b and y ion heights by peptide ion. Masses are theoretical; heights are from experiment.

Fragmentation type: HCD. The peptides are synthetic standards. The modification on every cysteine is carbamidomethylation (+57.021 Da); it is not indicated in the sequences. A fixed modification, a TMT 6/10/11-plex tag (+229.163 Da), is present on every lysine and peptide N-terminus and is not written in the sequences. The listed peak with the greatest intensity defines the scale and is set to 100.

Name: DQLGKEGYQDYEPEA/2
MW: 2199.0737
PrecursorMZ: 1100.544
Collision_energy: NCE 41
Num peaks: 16
219.098 8 y2
316.150 45 y3
345.197 87 b1
473.256 53 b2
586.340 25 b3
593.845 18 b7++
643.361 17 b4
675.377 13 b8++
739.406 13 b9++
796.920 100 b10++
878.451 7 b11++
942.973 4 b12++
1000.619 7 b5
1129.662 5 b6
1186.683 4 b7
1592.832 3 b10

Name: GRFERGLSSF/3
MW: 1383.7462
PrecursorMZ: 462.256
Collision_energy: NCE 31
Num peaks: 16
166.086 100 y1
222.150 23 b2++
253.118 38 y2
287.192 1 b1
295.684 1 b3++
340.150 3 y3
360.206 15 b4++
438.256 8 b5++
466.767 6 b6++
523.309 8 b7++
566.825 10 b8++
610.341 8 b9++
666.357 5 y6
719.404 1 b4
795.400 5 y7
942.468 9 y8

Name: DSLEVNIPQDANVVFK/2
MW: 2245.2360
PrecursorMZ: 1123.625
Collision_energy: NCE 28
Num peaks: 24
345.197 10 b1
376.276 14 y1
432.229 4 b2
523.344 20 y2
545.313 7 b3
622.413 14 y3
674.356 23 b4
721.481 3 y4
773.424 25 b5
835.524 3 y5
887.467 40 b6
906.561 22 y6
1000.551 100 b7
1021.588 5 y7
1097.604 2 b8
1225.663 2 b9
1246.699 100 y9
1340.690 13 b10
1359.783 6 y10
1473.826 13 y11
1525.770 2 b12
1572.895 5 y12
1624.838 4 b13
1723.906 3 b14